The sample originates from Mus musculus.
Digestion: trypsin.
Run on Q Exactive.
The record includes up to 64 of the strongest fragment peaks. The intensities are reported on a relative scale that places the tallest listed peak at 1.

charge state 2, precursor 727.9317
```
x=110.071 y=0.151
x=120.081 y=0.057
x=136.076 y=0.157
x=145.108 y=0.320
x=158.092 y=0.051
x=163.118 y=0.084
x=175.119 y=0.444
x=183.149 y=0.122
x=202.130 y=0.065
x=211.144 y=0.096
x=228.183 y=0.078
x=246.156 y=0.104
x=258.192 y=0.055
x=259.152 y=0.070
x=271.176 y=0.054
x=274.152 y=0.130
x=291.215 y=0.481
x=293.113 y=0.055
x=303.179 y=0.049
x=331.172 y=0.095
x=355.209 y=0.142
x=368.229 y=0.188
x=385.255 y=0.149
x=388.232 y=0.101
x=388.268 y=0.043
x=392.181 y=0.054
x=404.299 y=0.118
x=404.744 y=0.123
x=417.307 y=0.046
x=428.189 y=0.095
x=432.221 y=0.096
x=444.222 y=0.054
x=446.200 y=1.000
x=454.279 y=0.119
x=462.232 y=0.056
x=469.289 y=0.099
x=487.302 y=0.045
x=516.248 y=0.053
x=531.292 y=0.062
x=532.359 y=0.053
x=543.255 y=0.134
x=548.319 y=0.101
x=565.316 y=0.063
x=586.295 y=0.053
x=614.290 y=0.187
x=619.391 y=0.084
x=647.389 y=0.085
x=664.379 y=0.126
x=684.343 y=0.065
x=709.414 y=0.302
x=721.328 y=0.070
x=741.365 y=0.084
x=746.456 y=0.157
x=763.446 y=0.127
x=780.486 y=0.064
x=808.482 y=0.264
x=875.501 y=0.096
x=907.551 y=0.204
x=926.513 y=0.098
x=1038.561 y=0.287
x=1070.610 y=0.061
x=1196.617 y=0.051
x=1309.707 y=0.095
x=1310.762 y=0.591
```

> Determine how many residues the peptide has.
Residue count: 9.

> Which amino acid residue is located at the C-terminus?
Arginine, R.

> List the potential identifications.
1. (itraq4)-K(itraq4)YEVVYPIR: very strong

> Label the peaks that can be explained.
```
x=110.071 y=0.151 ?
x=120.081 y=0.057 ?
x=136.076 y=0.157 imm(Y)
x=145.108 y=0.320 cleaved tag
x=158.092 y=0.051 y1-NH3
x=163.118 y=0.084 ?
x=175.119 y=0.444 y1
x=183.149 y=0.122 ?
x=202.130 y=0.065 ?
x=211.144 y=0.096 ?
x=228.183 y=0.078 ?
x=246.156 y=0.104 ?
x=258.192 y=0.055 ?
x=259.152 y=0.070 ?
x=271.176 y=0.054 y2-NH3
x=274.152 y=0.130 ?
x=291.215 y=0.481 ?
x=293.113 y=0.055 ?
x=303.179 y=0.049 ?
x=331.172 y=0.095 ?
x=355.209 y=0.142 ?
x=368.229 y=0.188 y3-NH3
x=385.255 y=0.149 y3
x=388.232 y=0.101 ?
x=388.268 y=0.043 ?
x=392.181 y=0.054 internal YEV
x=404.299 y=0.118 ?
x=404.744 y=0.123 b4++
x=417.307 y=0.046 b1
x=428.189 y=0.095 ?
x=432.221 y=0.096 ?
x=444.222 y=0.054 ?
x=446.200 y=1.000 ?
x=454.279 y=0.119 b5++
x=462.232 y=0.056 ?
x=469.289 y=0.099 ?
x=487.302 y=0.045 ?
x=516.248 y=0.053 ?
x=531.292 y=0.062 y4-NH3
x=532.359 y=0.053 ?
x=543.255 y=0.134 ?
x=548.319 y=0.101 y4
x=565.316 y=0.063 ?
x=586.295 y=0.053 ?
x=614.290 y=0.187 ?
x=619.391 y=0.084 ?
x=647.389 y=0.085 y5
x=664.379 y=0.126 ?
x=684.343 y=0.065 ?
x=709.414 y=0.302 b3
x=721.328 y=0.070 ?
x=741.365 y=0.084 ?
x=746.456 y=0.157 y6
x=763.446 y=0.127 ?
x=780.486 y=0.064 a4
x=808.482 y=0.264 b4
x=875.501 y=0.096 y7
x=907.551 y=0.204 b5
x=926.513 y=0.098 ?
x=1038.561 y=0.287 y8
x=1070.610 y=0.061 b6
x=1196.617 y=0.051 ?
x=1309.707 y=0.095 ?
x=1310.762 y=0.591 ?
```